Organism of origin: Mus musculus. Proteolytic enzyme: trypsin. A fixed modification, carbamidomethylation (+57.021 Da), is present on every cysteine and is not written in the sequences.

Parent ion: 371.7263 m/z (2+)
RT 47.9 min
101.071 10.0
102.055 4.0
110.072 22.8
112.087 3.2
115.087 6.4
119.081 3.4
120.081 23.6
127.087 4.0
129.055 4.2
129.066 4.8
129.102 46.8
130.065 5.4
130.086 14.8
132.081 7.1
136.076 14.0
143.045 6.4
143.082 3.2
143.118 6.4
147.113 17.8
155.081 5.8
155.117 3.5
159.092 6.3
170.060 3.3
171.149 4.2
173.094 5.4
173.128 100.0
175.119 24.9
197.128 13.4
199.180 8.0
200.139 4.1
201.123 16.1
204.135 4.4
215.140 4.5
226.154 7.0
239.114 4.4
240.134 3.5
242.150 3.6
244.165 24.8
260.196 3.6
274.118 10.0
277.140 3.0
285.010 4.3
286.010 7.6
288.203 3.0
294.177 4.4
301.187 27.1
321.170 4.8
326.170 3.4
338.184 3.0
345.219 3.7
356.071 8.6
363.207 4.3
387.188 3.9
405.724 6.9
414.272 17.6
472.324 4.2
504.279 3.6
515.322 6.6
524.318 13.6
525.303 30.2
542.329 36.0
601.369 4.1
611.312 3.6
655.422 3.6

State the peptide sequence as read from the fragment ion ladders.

Since the precursor at m/z 371.7263 has charge 2+, its neutral mass is 741.438 Da.

Stepping through the y ions from the C-terminus, beginning from water plus a proton (19.018):
y1 147.113: +128.095 = K
y2 244.165: +97.052 = P
y3 301.187: +57.022 = G
y4 414.272: +113.085 = L/I
y5 542.329: +128.057 = Q
MH+ exceeds the last y ion by 200.12, corresponding to a gap (could be L/I + S, or T + V, in either order)

Together the steps give (200.12 Da)QLGPK, with each open stretch written as its mass. Each L may be isoleucine.

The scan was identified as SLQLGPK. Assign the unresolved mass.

Gap 200.12 -> SL (200.116)
The peptide's calculated mass is 741.438 Da.

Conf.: firm, 99%
Peak assignments: [(101.07, "imm Q"), (127.09, "int GP-CO"), (129.10, "y1-H2O+"), (130.09, "y1-NH3+"), (147.11, "y1+"), (155.08, "int GP"), (173.13, "a2+"), (201.12, "b2+"), (226.15, "y2-H2O+"), (242.15, "int LQ"), (244.17, "y2+"), (301.19, "y3+"), (414.27, "y4+"), (525.30, "y5-NH3+"), (542.33, "y5+")]